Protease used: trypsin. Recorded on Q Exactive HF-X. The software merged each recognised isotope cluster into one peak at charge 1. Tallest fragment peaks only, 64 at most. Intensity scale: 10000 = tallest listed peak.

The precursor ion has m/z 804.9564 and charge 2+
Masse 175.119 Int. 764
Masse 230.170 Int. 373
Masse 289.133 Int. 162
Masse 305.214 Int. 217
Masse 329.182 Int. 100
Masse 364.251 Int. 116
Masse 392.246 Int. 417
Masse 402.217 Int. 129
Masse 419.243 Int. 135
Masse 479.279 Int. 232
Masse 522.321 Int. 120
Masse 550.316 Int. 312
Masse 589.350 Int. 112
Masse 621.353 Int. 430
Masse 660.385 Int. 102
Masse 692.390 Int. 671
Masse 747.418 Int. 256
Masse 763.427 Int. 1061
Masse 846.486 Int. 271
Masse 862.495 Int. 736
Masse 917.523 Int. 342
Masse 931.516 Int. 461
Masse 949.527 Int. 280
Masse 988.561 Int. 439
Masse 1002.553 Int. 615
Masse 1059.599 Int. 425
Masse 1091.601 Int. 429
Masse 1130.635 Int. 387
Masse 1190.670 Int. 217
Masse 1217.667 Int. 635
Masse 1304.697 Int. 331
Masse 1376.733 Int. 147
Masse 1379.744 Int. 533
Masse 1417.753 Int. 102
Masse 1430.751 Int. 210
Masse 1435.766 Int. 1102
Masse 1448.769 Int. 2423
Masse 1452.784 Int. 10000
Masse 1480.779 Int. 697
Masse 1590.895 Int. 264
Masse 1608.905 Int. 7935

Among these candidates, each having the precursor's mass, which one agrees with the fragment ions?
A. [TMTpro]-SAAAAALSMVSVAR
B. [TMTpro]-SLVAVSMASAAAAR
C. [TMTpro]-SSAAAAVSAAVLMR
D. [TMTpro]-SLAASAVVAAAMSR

C, namely [TMTpro]-SSAAAAVSAAVLMR. Matched b and y fragment ions: 5 for A, 3 for B, 21 for C and 3 for D.

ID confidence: 0.99
Interpreted peaks: y_1 175.119 | y_3 419.243 | y_5 589.350 | y_6 660.385 | y_7 747.418 | y_8 846.486 | y_9 917.523 | y_10 988.561 | y_11 1059.599 | y_12 1130.635 | y_13 1217.667 | b_1 392.246 | b_2 479.279 | b_3 550.316 | b_4 621.353 | b_5 692.390 | b_6 763.427 | b_7 862.495 | b_8 949.527 | b_10 1091.601 | b_11 1190.670 | y_2-NH3 289.133 | y_3-NH3 402.217 | b_8-H2O 931.516 | b_9-H2O 1002.553 | a_1 364.251 | a_3 522.321 | prec 1608.905 | int. AAVS 329.182 | whole tag 305.214